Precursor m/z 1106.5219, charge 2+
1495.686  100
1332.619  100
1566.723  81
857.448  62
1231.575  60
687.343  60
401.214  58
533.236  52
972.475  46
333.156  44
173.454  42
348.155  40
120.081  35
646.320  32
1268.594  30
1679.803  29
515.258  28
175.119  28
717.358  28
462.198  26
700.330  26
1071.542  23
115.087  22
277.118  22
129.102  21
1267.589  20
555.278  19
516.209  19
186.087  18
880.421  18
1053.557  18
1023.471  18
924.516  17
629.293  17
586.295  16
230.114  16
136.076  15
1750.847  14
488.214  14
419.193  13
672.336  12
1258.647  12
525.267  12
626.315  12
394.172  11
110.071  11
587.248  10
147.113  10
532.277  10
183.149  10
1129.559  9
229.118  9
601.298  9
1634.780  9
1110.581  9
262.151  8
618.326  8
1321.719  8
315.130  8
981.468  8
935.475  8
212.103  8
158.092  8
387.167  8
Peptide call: NAFEALAYTC[+57.0215]VDGITANPER (99%)
Mods: carbamidomethylation on C10
Mass error: +1.2 ppm
Explained intensity: 72%
Backbone bonds with an ion: 16 of 19
Source protein: Aspartate ammonia-lyase (aspA2, A0AA86E0R0)
Protein positions: 378-397
Neutral mass: 2211.029 Da
Annotation:
y1	175.119
y3	401.214
y4	515.258
y5	586.295
y6	687.343
y8	857.448
y9	972.475
y10	1071.542
y11	1231.575
y12	1332.619
y13	1495.686
y14	1566.723
y15	1679.803
y16	1750.847
b2	186.087
b3	333.156
b4	462.198
b5	533.236
b6	646.320
b7	717.358
b8	880.421
b9	981.468
b5-NH3	516.209
b6-NH3	629.293
b7-NH3	700.330
a2	158.092
a6	618.326
int. NP	212.103
int. FE	277.118
int. AFE	348.155
int. AFEA	419.193
imm. F	120.081
imm. Y	136.076

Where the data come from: Species in the dataset: Sulfurospirillum multivorans and Sulfurospirillum cavolei NBRC 109482. The sample: material: cells; extract: crude extract, short SDS gel cleanup. Enzyme used for proteolysis: trypsin. Precursors were fragmented using HCD; instrument: Orbitrap Fusion.